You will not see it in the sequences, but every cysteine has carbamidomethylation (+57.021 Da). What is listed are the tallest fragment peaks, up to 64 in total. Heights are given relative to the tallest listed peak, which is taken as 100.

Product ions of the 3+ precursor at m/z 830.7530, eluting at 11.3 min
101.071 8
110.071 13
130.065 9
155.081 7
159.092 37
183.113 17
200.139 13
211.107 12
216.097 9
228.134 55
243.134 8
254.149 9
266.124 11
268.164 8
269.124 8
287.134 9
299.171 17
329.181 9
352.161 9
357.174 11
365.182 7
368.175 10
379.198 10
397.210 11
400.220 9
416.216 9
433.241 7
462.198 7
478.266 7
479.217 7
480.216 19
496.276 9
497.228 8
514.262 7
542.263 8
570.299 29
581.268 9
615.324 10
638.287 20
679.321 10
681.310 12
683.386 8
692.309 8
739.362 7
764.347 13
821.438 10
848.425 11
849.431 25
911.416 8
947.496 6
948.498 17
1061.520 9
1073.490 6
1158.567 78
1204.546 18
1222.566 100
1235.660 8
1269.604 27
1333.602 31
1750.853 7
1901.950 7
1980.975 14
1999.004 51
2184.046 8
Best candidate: LNATNIELATVQPGQNFHM[+15.9949]FTK
Conf.: 90%
Calculated mass: 2489.2373 Da; Cleavages seen: 7 of 21; Measured neutral mass: 2489.237 Da; Order not shown by the fragments: L1-N2, I6-Q12, P13-F17, M19-K22
Interpreted peaks:
101.071	imm(Q)
110.071	imm(H)
200.139	a2
211.107	b2-NH3
228.134	b2
269.124	int NAT-H2O
287.134	int NAT
299.171	b3
329.181	int TNI
357.174	int NIE
400.220	b4
478.266	y4-CH4SO
514.262	b5
542.263	y4
615.324	y5-CH4SO
679.321	y5
681.310	int PGQNFH
739.362	b7-NH3
1061.520	y9-CH4SO
1158.567	y10-CH4SO
1204.546	y10-H2O
1222.566	y10
1333.602	y11-NH3

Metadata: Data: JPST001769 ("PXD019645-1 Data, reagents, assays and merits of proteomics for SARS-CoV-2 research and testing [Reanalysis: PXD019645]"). The digestion used trypsin. Measured on Orbitrap Fusion Lumos.